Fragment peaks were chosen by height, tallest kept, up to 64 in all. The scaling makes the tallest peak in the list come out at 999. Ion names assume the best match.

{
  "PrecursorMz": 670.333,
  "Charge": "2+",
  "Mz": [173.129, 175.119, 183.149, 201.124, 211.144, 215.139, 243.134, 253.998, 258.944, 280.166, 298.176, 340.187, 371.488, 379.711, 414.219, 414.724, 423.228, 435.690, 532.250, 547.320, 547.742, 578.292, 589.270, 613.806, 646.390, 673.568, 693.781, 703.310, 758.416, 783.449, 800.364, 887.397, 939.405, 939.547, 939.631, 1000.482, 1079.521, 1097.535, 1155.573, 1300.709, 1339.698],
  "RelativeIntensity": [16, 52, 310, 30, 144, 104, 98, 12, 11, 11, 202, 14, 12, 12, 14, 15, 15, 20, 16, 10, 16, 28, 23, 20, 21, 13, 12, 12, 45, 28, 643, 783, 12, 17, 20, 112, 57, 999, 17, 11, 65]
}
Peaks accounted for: 175.119 [y1+ +R] | 532.250 [y4+ +NQD] | 589.270 [y5+ +G] | 703.310 [y6+ +N] | 800.364 [y7+ +P] | 887.397 [y8+ +S] | 1000.482 [y9+ +I] | 1097.535 [y10+ +P] | 243.134 [b2+ +IE] | 340.187 [b3+ +P] | 435.690 [y8-NH3++] | 1079.521 [y10-H2O+] | 215.139 [a2+] | 173.129 [int. IS-CO] | 183.149 [int. PI-CO] | 201.124 [int. IS] | 211.144 [int. PI] | 280.166 [int. PIS-H2O] | 298.176 [int. PIS]
Rank 1: IEPISPNGNQDR
Assignment confidence: 0.99
Could also be: none in contention
PTMs: none | Formula: C55H90N18O21 | Calculated mass: 1338.6528 Da | Explained intensity: 90% | Protein: human endogenous retrovirus K endopeptidase (gag, Q61213) | Organism: Mus musculus | Measured neutral mass: 1338.651 Da | Order not fixed by the main ion series: I1-E2, N9-D11

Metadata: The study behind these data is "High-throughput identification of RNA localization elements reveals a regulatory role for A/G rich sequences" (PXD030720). Organism of origin: Mus musculus. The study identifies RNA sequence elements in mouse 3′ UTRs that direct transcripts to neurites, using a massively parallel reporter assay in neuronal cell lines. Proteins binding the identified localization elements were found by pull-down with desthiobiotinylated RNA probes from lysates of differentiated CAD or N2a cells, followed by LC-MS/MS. Sample conditions: material: RNA pull-down eluate from differentiated neuronal cell lysate; extract: desthiobiotinylated RNA affinity purification. Enzyme used for proteolysis: trypsin. The data come from Q Exactive HF. Peaks come from MaxQuant's processed lists, in which most multiply charged fragments are given as 1+.